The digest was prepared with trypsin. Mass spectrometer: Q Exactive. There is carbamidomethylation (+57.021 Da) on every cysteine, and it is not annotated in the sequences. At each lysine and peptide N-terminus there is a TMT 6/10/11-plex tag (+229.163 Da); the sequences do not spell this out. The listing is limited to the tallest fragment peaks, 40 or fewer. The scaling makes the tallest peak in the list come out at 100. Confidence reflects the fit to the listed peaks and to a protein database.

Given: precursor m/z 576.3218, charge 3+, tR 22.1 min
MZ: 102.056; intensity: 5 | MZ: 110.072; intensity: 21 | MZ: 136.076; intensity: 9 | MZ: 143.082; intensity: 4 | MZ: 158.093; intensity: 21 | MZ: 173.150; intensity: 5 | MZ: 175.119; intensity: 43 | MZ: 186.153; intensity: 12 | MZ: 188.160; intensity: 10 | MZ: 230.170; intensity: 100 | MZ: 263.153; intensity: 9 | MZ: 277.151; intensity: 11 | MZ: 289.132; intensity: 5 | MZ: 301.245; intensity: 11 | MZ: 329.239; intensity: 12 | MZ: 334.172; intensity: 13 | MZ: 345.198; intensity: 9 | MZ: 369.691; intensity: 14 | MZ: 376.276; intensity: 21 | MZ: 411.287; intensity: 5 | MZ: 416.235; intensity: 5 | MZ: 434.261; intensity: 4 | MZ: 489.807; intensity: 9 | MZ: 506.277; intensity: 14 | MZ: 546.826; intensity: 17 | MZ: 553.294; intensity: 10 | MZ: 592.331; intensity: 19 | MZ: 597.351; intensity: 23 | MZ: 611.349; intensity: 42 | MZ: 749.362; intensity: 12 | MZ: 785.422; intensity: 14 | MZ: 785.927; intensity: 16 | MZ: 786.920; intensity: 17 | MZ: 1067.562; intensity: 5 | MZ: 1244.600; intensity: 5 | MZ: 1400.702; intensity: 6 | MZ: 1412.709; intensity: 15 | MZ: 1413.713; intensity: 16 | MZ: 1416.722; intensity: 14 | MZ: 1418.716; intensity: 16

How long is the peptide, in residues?
10 residues.

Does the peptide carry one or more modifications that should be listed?
Nope.

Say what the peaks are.
y1 +R 175.119
y4 +LSM 506.277
y6 +NE 749.362
b1 +V 329.239
b4^2 +KYE 489.807
b5^2 +N 546.826
b6^2 +E 611.349
y1-17 158.093
y2-17 289.132
a1 301.245
immonium E 102.056
immonium Y 136.076
cleaved tag 230.170

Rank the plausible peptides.
1. VKYENELSMR | 99%

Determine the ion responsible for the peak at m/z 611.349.
m/z 611.349: b6^2, the first 6 residues (VKYENE), charge 2+.

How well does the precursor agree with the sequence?
The calculated m/z equals 576.3236; accordingly, the error equals -3.1 ppm.

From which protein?
Keratin 91 (krt91, Q6DHB6), residues 190 to 199; it is shared, with other genes numbering 2.

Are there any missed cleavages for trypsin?
No cut occurred after K2, so the count is 1.